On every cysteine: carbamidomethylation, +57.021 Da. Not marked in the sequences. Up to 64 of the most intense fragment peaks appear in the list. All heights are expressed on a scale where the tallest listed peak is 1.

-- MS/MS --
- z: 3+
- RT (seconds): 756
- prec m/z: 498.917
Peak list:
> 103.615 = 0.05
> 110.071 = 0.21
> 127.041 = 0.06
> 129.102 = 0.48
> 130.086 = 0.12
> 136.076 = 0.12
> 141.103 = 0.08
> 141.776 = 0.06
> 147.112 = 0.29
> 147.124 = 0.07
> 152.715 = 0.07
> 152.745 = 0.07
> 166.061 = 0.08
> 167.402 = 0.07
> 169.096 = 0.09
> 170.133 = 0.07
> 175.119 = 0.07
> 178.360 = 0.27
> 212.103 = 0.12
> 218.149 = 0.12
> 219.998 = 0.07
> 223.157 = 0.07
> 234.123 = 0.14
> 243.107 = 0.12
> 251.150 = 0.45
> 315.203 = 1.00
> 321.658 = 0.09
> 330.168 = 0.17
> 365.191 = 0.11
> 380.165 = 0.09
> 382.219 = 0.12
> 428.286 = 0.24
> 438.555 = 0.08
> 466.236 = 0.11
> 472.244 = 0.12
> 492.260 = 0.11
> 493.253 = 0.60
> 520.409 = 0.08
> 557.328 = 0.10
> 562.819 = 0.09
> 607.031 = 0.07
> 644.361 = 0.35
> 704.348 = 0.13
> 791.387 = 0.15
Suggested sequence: IHNQPNM(+15.99)SEIPAK
Reliability: 99%
Explained intensity: 70%
Bonds covered: 10 of 12
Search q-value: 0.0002
Protein: Protein MioC homolog (mioC, Q9KVY6)
Residues: 33-45
Protein's organism: Vibrio cholerae
Measured neutral mass: 1493.729 Da
Order not shown by the fragments: I1-H2, P5-N6
Labelled peaks:
110.071	imm. H
129.102	y1-H2O+
130.086	y1-NH3+
141.103	PA-CO internal
147.112	y1+
169.096	PA internal
212.103	PN internal
218.149	y2+
223.157	a2+
243.107	NQ internal
251.150	b2+
315.203	y3+
330.168	SEI internal
365.191	b3+
380.165	HNQ internal
428.286	y4+
493.253	b4+
557.328	y5+
644.361	y6+
704.348	b6+
791.387	y7+

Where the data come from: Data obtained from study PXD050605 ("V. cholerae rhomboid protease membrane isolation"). The sample derives from Vibrio cholerae O1 biovar El Tor str. N16961. Experimental condition: strain: N16961; material: membrane fraction; fraction: gel band 10. The protease here was trypsin. MS used: Orbitrap Fusion Lumos.